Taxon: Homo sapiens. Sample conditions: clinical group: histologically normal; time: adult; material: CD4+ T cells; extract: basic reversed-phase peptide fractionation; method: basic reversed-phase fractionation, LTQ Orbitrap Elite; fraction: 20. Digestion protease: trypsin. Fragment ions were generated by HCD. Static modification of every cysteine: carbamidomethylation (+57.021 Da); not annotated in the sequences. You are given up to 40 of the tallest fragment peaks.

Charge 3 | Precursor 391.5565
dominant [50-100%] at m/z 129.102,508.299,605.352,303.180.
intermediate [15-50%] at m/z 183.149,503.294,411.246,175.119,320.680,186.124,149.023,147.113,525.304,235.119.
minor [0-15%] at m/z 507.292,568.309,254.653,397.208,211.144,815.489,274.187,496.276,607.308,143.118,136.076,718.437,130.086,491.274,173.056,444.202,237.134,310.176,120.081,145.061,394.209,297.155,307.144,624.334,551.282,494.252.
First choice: [Carbamyl]-EGKPLPPHVR
Probability correct: 99%
Runners-up: none
Mods: carbamylation on the N-terminus
Elemental formula: C52H85N17O14
Calculated monoisotopic mass: 1171.6462 Da
Taxon: Homo sapiens
Measured neutral mass: 1171.648 Da
Stretches of unproven order: G2-K3
Fragment matches:
508.299: y4
605.352: y5
303.180: y5++
183.149: internal-PL-CO
411.246: y3
175.119: y1
186.124: internal-GK
235.119: internal-PH
568.309: b5
254.653: y4++
211.144: internal-PL
815.489: y7
274.187: y2
718.437: y6
491.274: y4-NH3
173.056: b1
237.134: internal-HV
145.061: a1
551.282: b5-NH3